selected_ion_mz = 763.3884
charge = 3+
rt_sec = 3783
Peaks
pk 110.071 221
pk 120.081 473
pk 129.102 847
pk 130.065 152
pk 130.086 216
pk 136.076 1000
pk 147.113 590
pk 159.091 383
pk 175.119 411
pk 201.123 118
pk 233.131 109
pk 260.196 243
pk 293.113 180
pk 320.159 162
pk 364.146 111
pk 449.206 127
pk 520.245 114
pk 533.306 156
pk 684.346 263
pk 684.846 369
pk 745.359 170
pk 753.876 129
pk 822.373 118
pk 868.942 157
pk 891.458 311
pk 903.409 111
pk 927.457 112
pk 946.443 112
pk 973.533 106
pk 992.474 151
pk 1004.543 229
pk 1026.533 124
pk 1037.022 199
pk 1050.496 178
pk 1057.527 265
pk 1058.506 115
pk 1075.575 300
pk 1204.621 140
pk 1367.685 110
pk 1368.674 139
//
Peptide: YAERDIVQFVPFRDYVDR
Reliability: uncertain, 60%
Identified fragments:
120.08: imm F
136.08: imm Y
175.12: y1
364.15: b3
520.25: b4
868.94: b14²⁺
1050.50: y8-NH3
1057.53: b17²⁺
1204.62: b10-NH3

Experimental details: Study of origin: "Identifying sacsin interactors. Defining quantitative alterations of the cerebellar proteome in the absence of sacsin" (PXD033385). The study covers Homo sapiens and Mus musculus. Sample conditions: strain: C57BL/6; material: cerebellum; genotype: Sacs knockout; extract: whole tissue lysate (8 M urea); method: Orbitrap Exploris 480. Proteolysis: trypsin. Tandem mass spectra were obtained by HCD.